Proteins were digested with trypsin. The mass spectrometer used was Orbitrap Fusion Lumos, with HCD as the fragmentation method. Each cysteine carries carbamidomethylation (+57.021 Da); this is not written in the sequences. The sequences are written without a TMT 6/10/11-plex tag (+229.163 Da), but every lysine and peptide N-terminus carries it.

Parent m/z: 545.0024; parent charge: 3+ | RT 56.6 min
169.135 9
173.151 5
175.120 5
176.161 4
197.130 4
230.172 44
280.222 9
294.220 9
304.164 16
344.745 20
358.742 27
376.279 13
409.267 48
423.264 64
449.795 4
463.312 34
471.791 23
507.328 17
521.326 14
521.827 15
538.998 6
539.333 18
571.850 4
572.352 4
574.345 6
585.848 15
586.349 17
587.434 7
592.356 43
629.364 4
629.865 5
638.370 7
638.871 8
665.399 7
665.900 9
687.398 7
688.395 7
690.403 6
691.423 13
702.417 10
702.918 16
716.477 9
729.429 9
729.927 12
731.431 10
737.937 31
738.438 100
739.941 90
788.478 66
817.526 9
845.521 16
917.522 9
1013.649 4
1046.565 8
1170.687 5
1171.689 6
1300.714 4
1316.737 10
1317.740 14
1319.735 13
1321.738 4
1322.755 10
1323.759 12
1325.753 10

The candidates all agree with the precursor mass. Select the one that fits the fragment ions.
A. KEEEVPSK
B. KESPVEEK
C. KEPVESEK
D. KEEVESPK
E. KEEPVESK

The answer is E.

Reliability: 99%
Fragment assignments: cleaved tag = 230.172; b1^2+ = 294.220; b2^2+ = 358.742; y1 = 376.279; b3^2+ = 423.264; y2 = 463.312; b4^2+ = 471.791; b5^2+ = 521.326; b5^2+ isotope = 521.827; p-H2O^3+ = 538.998; y3-H2O = 574.345; b6^2+ = 585.848; b6^2+ isotope = 586.349; b1 = 587.434; y3 = 592.356; b7^2+ = 629.364; b7^2+ isotope = 629.865; y4 = 691.423; b2 = 716.477; y5 = 788.478; a3 = 817.526; b3 = 845.521; y6 = 917.522; y7 = 1046.565; b6 = 1170.687; b6 isotope = 1171.689